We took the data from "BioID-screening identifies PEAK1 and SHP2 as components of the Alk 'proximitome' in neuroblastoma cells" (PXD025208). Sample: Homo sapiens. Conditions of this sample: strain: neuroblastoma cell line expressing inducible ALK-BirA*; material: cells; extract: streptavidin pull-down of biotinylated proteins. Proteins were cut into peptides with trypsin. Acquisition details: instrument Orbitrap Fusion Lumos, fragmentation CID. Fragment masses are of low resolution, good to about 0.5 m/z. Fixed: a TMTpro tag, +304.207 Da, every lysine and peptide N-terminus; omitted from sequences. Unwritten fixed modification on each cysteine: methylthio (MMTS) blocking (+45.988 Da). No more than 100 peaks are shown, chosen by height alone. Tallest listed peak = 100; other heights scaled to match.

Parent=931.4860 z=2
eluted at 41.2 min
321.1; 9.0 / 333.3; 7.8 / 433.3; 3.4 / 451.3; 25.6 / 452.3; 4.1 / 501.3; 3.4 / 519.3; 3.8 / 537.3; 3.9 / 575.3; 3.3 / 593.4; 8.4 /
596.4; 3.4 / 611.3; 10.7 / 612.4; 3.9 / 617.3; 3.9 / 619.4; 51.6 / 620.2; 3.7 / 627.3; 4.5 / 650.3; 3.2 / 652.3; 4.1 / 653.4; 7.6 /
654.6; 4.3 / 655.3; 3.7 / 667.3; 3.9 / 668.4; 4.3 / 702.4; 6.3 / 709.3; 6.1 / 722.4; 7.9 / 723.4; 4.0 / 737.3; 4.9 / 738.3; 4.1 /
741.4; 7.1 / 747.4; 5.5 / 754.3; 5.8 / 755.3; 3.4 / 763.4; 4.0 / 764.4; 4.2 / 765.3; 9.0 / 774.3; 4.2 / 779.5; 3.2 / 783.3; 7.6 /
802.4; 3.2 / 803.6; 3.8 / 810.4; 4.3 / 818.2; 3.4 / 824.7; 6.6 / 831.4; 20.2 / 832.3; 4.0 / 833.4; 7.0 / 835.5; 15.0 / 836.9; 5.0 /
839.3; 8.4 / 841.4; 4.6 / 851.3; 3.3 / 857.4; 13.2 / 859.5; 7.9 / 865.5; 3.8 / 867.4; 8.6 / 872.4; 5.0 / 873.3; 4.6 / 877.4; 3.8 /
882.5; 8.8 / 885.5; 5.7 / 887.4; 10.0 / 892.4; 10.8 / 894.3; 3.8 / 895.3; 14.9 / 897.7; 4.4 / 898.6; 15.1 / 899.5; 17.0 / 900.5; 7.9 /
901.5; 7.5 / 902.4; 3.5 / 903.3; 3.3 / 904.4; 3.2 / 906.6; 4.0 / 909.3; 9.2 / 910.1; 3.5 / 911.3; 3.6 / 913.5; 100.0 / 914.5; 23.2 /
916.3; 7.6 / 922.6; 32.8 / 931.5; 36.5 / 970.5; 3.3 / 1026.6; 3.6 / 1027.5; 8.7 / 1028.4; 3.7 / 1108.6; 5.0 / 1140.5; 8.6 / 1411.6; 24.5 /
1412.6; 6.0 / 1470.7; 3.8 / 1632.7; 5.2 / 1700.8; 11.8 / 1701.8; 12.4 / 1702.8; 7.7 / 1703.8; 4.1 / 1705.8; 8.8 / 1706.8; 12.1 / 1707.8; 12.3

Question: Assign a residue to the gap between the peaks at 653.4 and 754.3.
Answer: A gap of 100.9 fits threonine (T), residue mass 101.0.

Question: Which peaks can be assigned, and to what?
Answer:
m/z 433.3: y1-18
m/z 451.3: y1
m/z 452.3: y1+i
m/z 575.3: b4-18
m/z 593.4: b4
m/z 653.4: y3
m/z 722.4: b5
m/z 723.4: b5+i
m/z 754.3: y4
m/z 755.3: y4+i
m/z 835.5: b6
m/z 865.5: y5-18
m/z 892.4: b7
m/z 922.6: parent-18(2+)
m/z 970.5: y6
m/z 1027.5: y7
m/z 1028.4: y7+i
m/z 1108.6: b9
m/z 1140.5: y8
m/z 1411.6: b12
m/z 1412.6: b12+i
m/z 1470.7: y12

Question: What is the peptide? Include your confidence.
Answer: SGSGEIGSETSDK - 99%

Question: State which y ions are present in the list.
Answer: y1, y3, y4, y6, y7, y8 and y12.